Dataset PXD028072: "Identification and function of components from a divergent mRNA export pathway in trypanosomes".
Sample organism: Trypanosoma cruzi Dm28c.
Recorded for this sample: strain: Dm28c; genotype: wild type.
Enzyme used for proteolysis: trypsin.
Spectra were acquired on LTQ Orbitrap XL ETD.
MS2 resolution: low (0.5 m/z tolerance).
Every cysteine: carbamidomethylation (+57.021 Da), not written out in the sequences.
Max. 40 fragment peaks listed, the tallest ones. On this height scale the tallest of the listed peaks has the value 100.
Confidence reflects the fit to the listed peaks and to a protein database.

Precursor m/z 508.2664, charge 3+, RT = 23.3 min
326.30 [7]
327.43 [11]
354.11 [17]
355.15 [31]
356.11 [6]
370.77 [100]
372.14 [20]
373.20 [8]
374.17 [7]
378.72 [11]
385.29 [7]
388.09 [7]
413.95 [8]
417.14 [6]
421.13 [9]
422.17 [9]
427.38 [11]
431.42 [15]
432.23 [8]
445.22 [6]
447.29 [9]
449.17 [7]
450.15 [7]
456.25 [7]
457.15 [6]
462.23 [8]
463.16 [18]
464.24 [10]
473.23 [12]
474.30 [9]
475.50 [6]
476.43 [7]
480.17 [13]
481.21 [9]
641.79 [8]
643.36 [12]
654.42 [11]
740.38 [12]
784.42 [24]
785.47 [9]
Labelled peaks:
- y3 +PLR, 385.29
- y6 +PTA, 654.42
- b6++, 370.77
Possible identities:
* (pyro)-QQEDKEKPTAPLR - 90%
Chemical formula: C65H107N19O23; Error: -0.9 ppm; Explained intensity: 23%; Backbone bonds with an ion: 3 of 12; Organism: Trypanosoma cruzi; Observed mass: 1521.777 Da; Residues whose order the peaks leave open: Q1-E6, P8-A10, P11-R13